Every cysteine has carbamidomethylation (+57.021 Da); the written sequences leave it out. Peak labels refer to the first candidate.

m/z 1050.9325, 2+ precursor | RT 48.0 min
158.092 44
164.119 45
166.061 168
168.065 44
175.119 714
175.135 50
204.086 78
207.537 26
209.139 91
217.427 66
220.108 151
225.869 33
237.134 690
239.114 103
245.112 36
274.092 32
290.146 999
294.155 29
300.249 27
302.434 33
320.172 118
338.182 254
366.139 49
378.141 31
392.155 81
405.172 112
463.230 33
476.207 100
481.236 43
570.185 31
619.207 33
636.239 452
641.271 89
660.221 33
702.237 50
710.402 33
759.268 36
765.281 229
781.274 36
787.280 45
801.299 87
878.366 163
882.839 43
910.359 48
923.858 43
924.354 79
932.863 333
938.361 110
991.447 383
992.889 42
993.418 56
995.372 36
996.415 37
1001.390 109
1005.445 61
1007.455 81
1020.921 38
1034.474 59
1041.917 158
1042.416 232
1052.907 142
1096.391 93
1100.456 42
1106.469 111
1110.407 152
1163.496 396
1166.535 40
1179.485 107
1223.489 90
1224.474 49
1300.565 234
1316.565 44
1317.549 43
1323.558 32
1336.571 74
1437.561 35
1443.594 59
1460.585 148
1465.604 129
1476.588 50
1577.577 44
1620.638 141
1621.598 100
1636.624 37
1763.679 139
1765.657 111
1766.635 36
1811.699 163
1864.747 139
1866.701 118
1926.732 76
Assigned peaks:
y1-NH3: 158.09
y1: 175.12
a2: 209.14
b2: 237.13
int(HT): 239.11
int(TE(me)): 245.11
y2: 290.15
b3-H2O: 320.17
b3: 338.18
y3: 405.17
b4-H2O: 463.23
y4: 476.21
b4: 481.24
y5-NH3: 619.21
y5: 636.24
b5: 641.27
y6: 765.28
b6: 801.30
y7: 878.37
a7: 910.36
y15-H2O^2: 923.86
y15-NH3^2: 924.35
y15^2: 932.86
b7: 938.36
y8: 991.45
y16-NH3^2: 992.89
b8: 995.37
y16^2: 1001.39
precursor-H2O^2: 1041.92
precursor-NH3^2: 1042.42
y9: 1106.47
b9: 1110.41
y10: 1163.50
b10: 1223.49
y11: 1300.57
b11: 1336.57
y12: 1460.59
b12: 1465.60
y14: 1763.68
b15: 1811.70
b16: 1926.73
Shortlist: {"VHTE(me)CCHGDLLECADDR": "90%"}
Chemical formula: C82H129N27O32S3 | Theoretical neutral mass: 2099.8459 Da | Precursor mass error: +2.2 ppm | Backbone bonds with an ion: 16 of 16 | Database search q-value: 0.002 | Source protein: Albumin (ALB, P02768) | Measured neutral mass: 2099.850 Da | Residues whose order the peaks leave open: none

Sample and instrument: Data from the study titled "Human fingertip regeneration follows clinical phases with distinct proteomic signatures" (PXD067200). This one is from Homo sapiens. Sample details: material: wound fluid; clinical group: fingertip amputation wound; treatment: silicone finger cap. Proteins were digested with trypsin. Acquired on Q Exactive HF.